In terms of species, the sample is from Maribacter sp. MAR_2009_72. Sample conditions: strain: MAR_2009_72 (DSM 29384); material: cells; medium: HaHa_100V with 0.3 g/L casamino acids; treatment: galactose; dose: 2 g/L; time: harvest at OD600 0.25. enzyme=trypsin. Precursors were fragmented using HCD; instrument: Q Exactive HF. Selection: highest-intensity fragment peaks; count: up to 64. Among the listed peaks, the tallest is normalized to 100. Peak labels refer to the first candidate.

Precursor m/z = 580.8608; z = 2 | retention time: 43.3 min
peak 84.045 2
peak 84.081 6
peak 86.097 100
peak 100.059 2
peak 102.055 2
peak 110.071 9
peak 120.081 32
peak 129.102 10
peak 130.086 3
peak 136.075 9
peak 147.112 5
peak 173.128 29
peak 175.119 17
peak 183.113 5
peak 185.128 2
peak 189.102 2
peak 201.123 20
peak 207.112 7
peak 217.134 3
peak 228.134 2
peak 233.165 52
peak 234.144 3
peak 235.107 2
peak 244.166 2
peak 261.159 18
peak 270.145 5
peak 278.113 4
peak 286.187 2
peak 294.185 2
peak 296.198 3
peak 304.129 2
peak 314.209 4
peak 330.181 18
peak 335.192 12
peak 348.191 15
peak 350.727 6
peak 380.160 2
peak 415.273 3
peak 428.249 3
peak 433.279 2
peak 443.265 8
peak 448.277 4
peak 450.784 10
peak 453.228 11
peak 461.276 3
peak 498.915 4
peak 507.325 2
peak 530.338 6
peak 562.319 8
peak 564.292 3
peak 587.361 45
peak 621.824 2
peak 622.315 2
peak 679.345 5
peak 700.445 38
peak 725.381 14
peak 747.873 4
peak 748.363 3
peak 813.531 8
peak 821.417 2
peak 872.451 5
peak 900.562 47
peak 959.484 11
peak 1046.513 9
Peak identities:
| m/z | ion |
|---|---|
| 175.119 | y1 +R |
| 530.338 | y5 |
| 587.361 | y6 +G |
| 294.185 | y6^2+ |
| 700.445 | y7 +L |
| 350.727 | y7^2+ |
| 813.531 | y8 +I |
| 900.562 | y9 +S |
| 450.784 | y9^2+ |
| 507.325 | y10^2+ +I |
| 261.159 | b2 +FI |
| 348.191 | b3 +S |
| 461.276 | b4 +I |
| 286.187 | y2-17 |
| 330.181 | b3-18 |
| 443.265 | b4-18 |
| 233.165 | a2 |
| 433.279 | a4 |
| 173.128 | int. IS-28 |
| 183.113 | int. IS-18 |
| 201.123 | int. IS |
| 228.134 | int. LGG |
| 296.198 | int. ISI-18 |
| 314.209 | int. ISI |
| 84.081 | imm. K-17 |
| 86.097 | imm. L/I |
| 120.081 | imm. F |
Potential peptides:
1. FISILGGAVKR - confident
Molecular formula: C54H93N15O13 | Calculated monoisotopic mass: 1159.7077 Da | Intensity explained: 74% | Backbone bonds with an ion: 7 of 10 | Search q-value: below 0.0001 | Measured neutral mass: 1159.707 Da | Order taken from the database: G7-K10